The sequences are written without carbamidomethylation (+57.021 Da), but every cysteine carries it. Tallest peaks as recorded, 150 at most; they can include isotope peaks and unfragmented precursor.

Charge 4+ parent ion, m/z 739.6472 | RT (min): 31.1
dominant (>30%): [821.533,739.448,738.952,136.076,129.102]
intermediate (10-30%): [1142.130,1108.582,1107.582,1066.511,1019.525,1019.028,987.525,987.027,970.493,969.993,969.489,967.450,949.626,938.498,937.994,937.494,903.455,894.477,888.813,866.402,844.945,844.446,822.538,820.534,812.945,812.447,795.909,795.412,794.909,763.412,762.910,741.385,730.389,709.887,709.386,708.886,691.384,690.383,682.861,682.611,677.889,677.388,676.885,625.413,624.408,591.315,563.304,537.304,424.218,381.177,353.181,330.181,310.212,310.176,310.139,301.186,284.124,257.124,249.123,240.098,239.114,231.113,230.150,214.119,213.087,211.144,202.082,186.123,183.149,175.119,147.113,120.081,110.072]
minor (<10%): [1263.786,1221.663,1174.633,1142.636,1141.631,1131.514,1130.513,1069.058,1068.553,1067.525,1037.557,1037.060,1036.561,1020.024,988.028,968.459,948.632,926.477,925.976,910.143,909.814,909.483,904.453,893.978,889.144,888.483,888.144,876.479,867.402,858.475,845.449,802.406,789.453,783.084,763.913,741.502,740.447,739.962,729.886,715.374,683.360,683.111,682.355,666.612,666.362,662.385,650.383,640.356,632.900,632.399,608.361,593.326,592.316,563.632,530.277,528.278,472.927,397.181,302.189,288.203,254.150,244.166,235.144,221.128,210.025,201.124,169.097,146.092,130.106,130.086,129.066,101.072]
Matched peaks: imm Q = 101.07 | imm H = 110.07 | imm Y = 136.08 | y1 = 175.12 | b2 = 230.15 | y4-NH3++ = 231.11 | b3-NH3 = 310.18 | y12+++ = 472.93 | y14+++ = 530.28 | y15+++ = 563.30 | y11-CH4SO++ = 608.36 | y11++ = 640.36 | y12-CH4SO++ = 676.89 | y12-CH4SO++ M+1 = 677.39 | y12-CH4SO++ M+2 = 677.89 | y12++ = 708.89 | y12++ M+1 = 709.39 | y12++ M+2 = 709.89 | y14-CH4SO++ = 762.91 | y14-CH4SO++ M+1 = 763.41 | y14-CH4SO++ M+2 = 763.91 | y14++ = 794.91 | y14++ M+1 = 795.41 | y14++ M+2 = 795.91 | y15-CH4SO++ = 812.45 | y15-CH4SO++ M+1 = 812.95 | y15++ = 844.45 | y15++ M+1 = 844.95 | y15++ M+2 = 845.45 | y16-CH4SO++ = 893.98 | y16-CH4SO++ M+1 = 894.48 | y25+++ = 909.48 | y25+++ M+1 = 909.81 | y25+++ M+2 = 910.14 | y16++ = 925.98 | y16++ M+1 = 926.48 | y17-CH4SO++ = 937.49 | y17-CH4SO++ M+1 = 937.99 | y17-CH4SO++ M+2 = 938.50 | y17++ = 969.49 | y17++ M+1 = 969.99 | y17++ M+2 = 970.49 | y18-CH4SO++ = 987.03 | y18-CH4SO++ M+1 = 987.53 | y18-CH4SO++ M+2 = 988.03 | y18++ = 1019.03 | y18++ M+1 = 1019.53 | y18++ M+2 = 1020.02 | y19-CH4SO++ = 1036.56 | y19-CH4SO++ M+1 = 1037.06 | y19-CH4SO++ M+2 = 1037.56 | y19++ = 1068.55 | y19++ M+1 = 1069.06
Top hit: TKPPDAPIVVSYVGDHQALVHRPGM[+15.9949]VR
Posterior probability: 0.90
Modifications: oxidation on M25; Elemental formula: C131H211N39O37S; Calculated mass: 2954.5549 Da; Precursor mass error: +1.6 ppm; Matched intensity: 38%; Bonds covered: 10 of 26; Measured neutral mass: 2954.560 Da; Residues whose order the peaks leave open: T1-K2, P3-I8, G14-D15, Q17-V26

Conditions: Species of origin: Homo sapiens. Sample conditions: material: ejaculated spermatozoa. Enzymatic digestion was performed using trypsin. Fragmentation | HCD.